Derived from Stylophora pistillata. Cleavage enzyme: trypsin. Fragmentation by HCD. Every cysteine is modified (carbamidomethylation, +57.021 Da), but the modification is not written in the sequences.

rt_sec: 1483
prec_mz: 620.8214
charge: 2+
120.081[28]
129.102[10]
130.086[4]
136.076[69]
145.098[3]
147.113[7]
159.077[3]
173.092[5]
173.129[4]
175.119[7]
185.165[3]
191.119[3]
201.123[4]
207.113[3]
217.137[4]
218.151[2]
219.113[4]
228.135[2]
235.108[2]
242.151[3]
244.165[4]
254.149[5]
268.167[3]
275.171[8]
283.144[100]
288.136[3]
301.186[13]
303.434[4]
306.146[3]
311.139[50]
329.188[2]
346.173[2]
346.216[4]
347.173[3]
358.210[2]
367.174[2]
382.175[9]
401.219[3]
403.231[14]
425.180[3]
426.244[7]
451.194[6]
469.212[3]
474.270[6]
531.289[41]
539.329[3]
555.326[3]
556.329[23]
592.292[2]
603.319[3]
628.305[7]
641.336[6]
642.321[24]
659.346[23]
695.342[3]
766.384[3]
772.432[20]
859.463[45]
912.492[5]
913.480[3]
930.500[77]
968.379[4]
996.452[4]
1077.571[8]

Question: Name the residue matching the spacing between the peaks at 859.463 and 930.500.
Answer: A residue mass of 71.037, that of alanine (A), matches the observed gap of 71.037.

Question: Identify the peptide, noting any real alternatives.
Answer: YFASLQGAGAGAK (almost certain)

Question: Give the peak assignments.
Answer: 283.144 [a2], 930.500 [y11], 136.076 [Y immonium], 311.139 [b2], 859.463 [y10], 531.289 [y7], 120.081 [F immonium], 642.321 [y8-NH3], 659.346 [y8], 772.432 [y9], 403.231 [y5], 129.102 [y1-H2O], 382.175 [b3], 275.171 [y3], 1077.571 [y12], 147.113 [y1], 474.270 [y6], 451.194 [b4-H2O], 912.492 [y11-H2O], 201.123 [y2-NH3], 130.086 [y1-NH3], 219.113 [int(FA)], 469.212 [b4], 288.136 [int(FAS-H2O)], 913.480 [y11-NH3], 191.119 [int(FA-CO)], 306.146 [int(FAS)], 159.077 [int(AS)], 242.151 [int(LQ)], 218.151 [y2]

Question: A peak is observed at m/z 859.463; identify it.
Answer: m/z 859.463, ion y10, the last 10 residues (SLQGAGAGAK), charge 1+.

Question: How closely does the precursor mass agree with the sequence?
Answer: Using the theoretical m/z of 620.8197, one obtains an error of +2.8 ppm.